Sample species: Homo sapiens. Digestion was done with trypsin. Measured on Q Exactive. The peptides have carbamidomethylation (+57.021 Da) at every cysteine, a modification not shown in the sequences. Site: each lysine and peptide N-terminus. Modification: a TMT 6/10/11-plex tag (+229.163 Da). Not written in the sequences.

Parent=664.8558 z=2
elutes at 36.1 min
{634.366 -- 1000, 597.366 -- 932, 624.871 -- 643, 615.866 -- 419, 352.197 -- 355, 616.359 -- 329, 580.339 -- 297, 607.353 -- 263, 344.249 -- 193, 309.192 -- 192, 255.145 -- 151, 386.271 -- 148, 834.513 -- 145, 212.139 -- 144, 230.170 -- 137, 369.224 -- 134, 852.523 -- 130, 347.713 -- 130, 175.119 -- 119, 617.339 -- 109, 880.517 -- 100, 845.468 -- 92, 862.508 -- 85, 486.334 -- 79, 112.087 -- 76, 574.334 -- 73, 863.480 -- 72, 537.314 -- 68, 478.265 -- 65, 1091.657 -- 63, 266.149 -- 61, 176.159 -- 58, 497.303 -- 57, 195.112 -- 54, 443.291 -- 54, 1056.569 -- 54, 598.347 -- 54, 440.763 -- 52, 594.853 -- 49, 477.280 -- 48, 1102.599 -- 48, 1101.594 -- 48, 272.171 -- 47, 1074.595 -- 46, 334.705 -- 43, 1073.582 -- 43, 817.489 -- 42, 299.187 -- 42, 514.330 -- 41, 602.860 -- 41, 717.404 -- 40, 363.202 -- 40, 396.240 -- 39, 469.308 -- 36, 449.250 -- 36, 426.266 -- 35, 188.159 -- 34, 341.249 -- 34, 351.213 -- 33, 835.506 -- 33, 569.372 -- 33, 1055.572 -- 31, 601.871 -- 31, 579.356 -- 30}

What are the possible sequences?
RGAT[Phospho]PPAPPR (confidence 99%)

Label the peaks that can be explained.
immonium R-NH3 = 112.09, y(1)+ = 175.12, int PP = 195.11, tag ion = 230.17, y(2)-NH3+ = 255.15, int PPA = 266.15, y(2)+ = 272.17, b(5)-H3PO4++ = 347.71, y(3)-H2O+ = 351.21, y(3)-NH3+ = 352.20, int PPAP = 363.20, y(3)+ = 369.22, b(1)+ = 386.27, b(6)-H3PO4++ = 396.24, b(2)-NH3+ = 426.27, b(2)+ = 443.29, a(3)+ = 486.33, b(3)-NH3+ = 497.30, b(3)+ = 514.33, y(5)+ = 537.31, b(4)-H3PO4+ = 597.37, precursor-H3PO4++ = 615.87, y(6)-NH3+ = 617.34, y(6)+ = 634.37, y(7)-H3PO4+ = 717.40, y(9)-H3PO4+ = 845.47, b(7)-H3PO4+ = 862.51

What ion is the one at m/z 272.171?
The identity of the m/z 272.171 peak is y(2)+: the last 2 residues (PR), charge 1+.

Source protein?
Sterile alpha motif domain-containing protein 1 (SAMD1, Q6SPF0), residues 104 to 113.

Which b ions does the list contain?
b1, b2 and b3.

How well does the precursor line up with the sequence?
Referenced to the computed m/z of 664.8555, the error is +0.4 ppm.